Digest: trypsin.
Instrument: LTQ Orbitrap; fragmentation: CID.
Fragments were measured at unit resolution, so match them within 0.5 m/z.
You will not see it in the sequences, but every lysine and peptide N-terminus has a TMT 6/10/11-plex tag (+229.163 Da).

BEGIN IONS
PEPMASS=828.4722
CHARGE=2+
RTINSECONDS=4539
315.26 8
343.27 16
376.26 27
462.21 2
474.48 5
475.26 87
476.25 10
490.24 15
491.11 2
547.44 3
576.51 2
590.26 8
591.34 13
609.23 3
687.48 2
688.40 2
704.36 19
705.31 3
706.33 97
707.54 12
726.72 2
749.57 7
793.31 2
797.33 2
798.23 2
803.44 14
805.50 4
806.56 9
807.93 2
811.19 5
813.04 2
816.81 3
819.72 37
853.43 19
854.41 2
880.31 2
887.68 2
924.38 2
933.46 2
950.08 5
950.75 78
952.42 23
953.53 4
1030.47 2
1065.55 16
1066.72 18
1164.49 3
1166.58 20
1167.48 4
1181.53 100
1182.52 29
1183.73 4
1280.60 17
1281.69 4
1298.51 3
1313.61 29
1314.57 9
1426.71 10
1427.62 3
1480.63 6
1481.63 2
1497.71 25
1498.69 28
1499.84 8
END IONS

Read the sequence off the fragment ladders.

Precursor: m/z 828.4722; charge: 2+; neutral mass: 1654.930 Da.

y series, read from the C-terminus, beginning at water plus a proton (19.018):
y1 376.26: +357.24 = K(+229.16)
y2 475.26: +99.00 = V
y3 590.26: +115.00 = D
y4 704.36: +114.10 = N
y5 803.44: +99.08 = V
y6 950.75: +147.31 = F
y7 1065.55: +114.80 = D
y8 1166.58: +101.03 = T
y9 1313.61: +147.03 = F
Taking the last y ion from MH+ leaves 342.33 = L/I with the terminal +229.16

b ions, from the N-terminus, starting at a proton (1.007):
b1 343.27: +342.26 = L/I with the terminal +229.16
b2 490.24: +146.97 = F
b3 591.34: +101.10 = T
b4 706.33: +114.99 = D
b5 853.43: +147.10 = F
b6 952.42: +98.99 = V
b7 1066.72: +114.30 = N
b8 1181.53: +114.81 = D
b9 1280.60: +99.07 = V
Beyond the last b ion, up to the whole peptide (MH+, less water): 357.33 = K(+229.16)

This spectrum was matched to LFTDFVNDVK, which has a computed mass of 1654.934 Da. The steps do not tell L from I, so the letters chosen there are not shown by the ladders.

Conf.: 99%
Peak annotations: 376.26 [y1], 475.26 [y2], 590.26 [y3], 704.36 [y4], 803.44 [y5], 950.75 [y6], 1065.55 [y7], 1166.58 [y8], 1313.61 [y9], 343.27 [b1], 490.24 [b2], 591.34 [b3], 706.33 [b4], 853.43 [b5], 952.42 [b6], 1066.72 [b7], 1181.53 [b8], 1280.60 [b9], 933.46 [y6-NH3], 688.40 [b4-H2O], 1164.49 [b8-NH3], 315.26 [a1], 462.21 [a2], 819.72 [prec-H2O^2], 476.25 [y2 isotope], 491.11 [b2 isotope], 705.31 [y4 isotope], 854.41 [b5 isotope], 953.53 [b6 isotope], 1167.48 [y8 isotope], 1182.52 [b8 isotope], 1281.69 [b9 isotope], 1314.57 [y9 isotope]